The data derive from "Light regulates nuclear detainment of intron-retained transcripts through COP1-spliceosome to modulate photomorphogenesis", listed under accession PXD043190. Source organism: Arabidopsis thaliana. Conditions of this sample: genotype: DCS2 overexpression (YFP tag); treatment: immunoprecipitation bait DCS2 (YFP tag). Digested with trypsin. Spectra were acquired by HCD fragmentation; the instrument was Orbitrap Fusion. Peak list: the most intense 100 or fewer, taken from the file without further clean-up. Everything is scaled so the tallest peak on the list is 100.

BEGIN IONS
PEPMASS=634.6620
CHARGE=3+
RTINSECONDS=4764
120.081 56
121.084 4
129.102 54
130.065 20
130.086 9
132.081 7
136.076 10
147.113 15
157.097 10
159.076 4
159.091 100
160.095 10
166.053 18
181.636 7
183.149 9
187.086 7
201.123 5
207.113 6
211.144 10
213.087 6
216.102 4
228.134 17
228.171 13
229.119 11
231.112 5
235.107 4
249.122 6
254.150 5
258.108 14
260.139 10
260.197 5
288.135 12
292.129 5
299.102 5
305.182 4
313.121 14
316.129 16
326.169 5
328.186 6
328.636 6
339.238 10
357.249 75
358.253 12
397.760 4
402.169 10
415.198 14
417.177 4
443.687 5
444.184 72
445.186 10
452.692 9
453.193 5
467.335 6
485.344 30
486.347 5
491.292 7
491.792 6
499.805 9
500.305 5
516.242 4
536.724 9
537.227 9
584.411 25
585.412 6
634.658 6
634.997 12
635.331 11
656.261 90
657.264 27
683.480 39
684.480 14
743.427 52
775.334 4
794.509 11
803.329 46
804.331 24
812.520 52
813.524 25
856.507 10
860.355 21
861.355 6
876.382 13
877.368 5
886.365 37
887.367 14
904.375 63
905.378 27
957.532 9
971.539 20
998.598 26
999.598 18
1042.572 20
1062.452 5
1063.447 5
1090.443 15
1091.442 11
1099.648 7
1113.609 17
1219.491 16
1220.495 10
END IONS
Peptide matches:
* GRDDPDFTWEVVKPLK	high, 99%
PTMs: none; Explained intensity: 78%; Cleavages seen: 11 of 15; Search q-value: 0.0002; Order taken from the database: G1-D4, P5-D6
Peak annotations: 120.081 -> imm. F | 121.084 -> imm. F+i | 129.102 -> y1-H2O | 130.086 -> y1-NH3 | 147.113 -> y1 | 159.091 -> imm. W | 160.095 -> imm. W+i | 183.149 -> int PL-CO | 201.123 -> int EV-CO | 211.144 -> int PL | 213.087 -> int DP | 228.171 -> int VK | 229.119 -> int EV | 231.112 -> int FT-H2O | 249.122 -> int FT | 260.139 -> int TW-CO | 260.197 -> y2 | 288.135 -> int TW | 316.129 -> int WE | 328.186 -> int EVV | 328.636 -> b6^2 | 339.238 -> y3-H2O | 357.249 -> y3 | 358.253 -> y3+i | 397.760 -> y7-H2O^2 | 402.169 -> b7^2 | 415.198 -> int WEV | 417.177 -> int TWE | 443.687 -> b8-H2O^2 | 444.184 -> b4 | 445.186 -> b4+i | 452.692 -> b8^2 | 453.193 -> b8^2+i | 467.335 -> y4-H2O | 485.344 -> y4 | 486.347 -> y4+i | 491.292 -> y8-NH3^2 | 491.792 -> y8-NH3^2+i | 499.805 -> y8^2 | 500.305 -> y8^2+i | 516.242 -> int TWEV | 536.724 -> b9-H2O^2 | 537.227 -> b9-H2O^2+i | 584.411 -> y5 | 585.412 -> y5+i | 634.658 -> p^3 | 634.997 -> p^3+i | 635.331 -> p^3+2i | 656.261 -> b6 | 657.264 -> b6+i | 683.480 -> y6 | 684.480 -> y6+i | 775.334 -> a7 | 794.509 -> y7-H2O | 803.329 -> b7 | 804.331 -> b7+i | 812.520 -> y7 | 813.524 -> y7+i | 876.382 -> a8 | 886.365 -> b8-H2O | 887.367 -> b8-H2O+i | 904.375 -> b8 | 905.378 -> b8+i | 998.598 -> y8 | 999.598 -> y8+i | 1099.648 -> y9 | 1219.491 -> b10 | 1220.495 -> b10+i